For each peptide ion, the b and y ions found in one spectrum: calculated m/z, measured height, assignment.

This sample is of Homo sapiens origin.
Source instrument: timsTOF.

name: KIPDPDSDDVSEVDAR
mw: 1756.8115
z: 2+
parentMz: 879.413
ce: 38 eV
m_z: [246.156, 454.266, 460.251, 666.346, 890.421, 983.432, 1092.480, 1207.507, 1304.560, 1419.587, 1516.640]
y: [0.76, 0.77, 1.00, 1.00, 0.53, 0.64, 0.64, 0.77, 0.96, 0.30, 0.37]
assignment: ["y2", "b4", "y4", "b6", "y8", "b9", "y10", "y11", "y12", "y13", "y14"]

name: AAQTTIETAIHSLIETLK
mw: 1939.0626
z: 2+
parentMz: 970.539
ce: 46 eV
m_z: [361.245, 372.188, 473.235, 490.287, 586.320, 803.487, 816.410, 940.546, 1000.531, 1053.630, 1124.667, 1225.715, 1354.758, 1450.790, 1568.889]
y: [0.80, 0.68, 0.76, 0.42, 0.72, 0.29, 0.51, 0.32, 0.50, 1.00, 0.53, 0.34, 0.42, 0.35, 0.19]
assignment: ["y3", "b4", "b5", "y4", "b6", "y7", "b8", "y8", "b10", "y9", "y10", "y11", "y12", "b14", "y14"]

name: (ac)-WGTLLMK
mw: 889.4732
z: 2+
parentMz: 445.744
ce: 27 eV
m_z: [278.153, 387.166, 391.237, 500.250, 504.321, 605.369, 613.334, 662.391, 744.375]
y: [0.92, 0.41, 0.47, 0.21, 0.20, 0.19, 0.50, 1.00, 0.19]
assignment: ["y2", "b3", "y3", "b4", "y4", "y5", "b5", "y6", "b6"]

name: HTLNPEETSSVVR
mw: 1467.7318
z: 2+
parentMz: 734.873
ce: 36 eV
m_z: [239.114, 352.198, 466.241, 648.367, 692.336, 777.410, 821.379, 1003.505, 1117.548, 1230.632, 1294.627, 1331.680]
y: [0.68, 0.82, 0.63, 1.00, 0.60, 0.43, 0.53, 0.58, 0.45, 0.42, 0.33, 0.72]
assignment: ["b2", "b3", "b4", "y6", "b6", "y7", "b7", "y9", "y10", "y11", "b12", "y12"]